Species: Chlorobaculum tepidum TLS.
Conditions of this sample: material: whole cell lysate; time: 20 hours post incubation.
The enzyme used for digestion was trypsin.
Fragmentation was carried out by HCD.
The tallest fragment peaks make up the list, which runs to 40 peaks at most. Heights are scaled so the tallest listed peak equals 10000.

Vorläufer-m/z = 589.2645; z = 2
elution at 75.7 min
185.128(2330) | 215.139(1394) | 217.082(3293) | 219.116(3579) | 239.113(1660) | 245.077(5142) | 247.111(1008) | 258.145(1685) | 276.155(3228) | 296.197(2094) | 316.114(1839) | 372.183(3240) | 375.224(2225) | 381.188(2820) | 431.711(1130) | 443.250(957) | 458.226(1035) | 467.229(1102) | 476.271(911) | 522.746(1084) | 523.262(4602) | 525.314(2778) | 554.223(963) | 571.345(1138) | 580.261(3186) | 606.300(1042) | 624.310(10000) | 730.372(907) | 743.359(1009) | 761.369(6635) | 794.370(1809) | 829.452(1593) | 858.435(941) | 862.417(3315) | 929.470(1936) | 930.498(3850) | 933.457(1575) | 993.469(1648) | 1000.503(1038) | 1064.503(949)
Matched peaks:
a2 217.082
internal TH 239.113
b2 245.077
b3 316.114
y7-H2O(2+) 372.183
y7(2+) 381.188
y8(2+) 431.711
y9-H2O(2+) 458.226
y9(2+) 467.229
y10-H2O(2+) 522.746
y5 523.262
b5 554.223
parent-H2O(2+) 580.261
y6-H2O 606.300
y6 624.310
y7-H2O 743.359
y7 761.369
y8 862.417
y9 933.457
Ranked matches:
1) DEATHTGSFGR [99%]
Intensity explained: 59% | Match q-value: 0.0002 | Protein: DNA-directed RNA polymerase subunit alpha (rpoA, Q8KAJ8) | Residues: 14-24 | Organism: Chlorobaculum tepidum | Observed mass: 1176.514 Da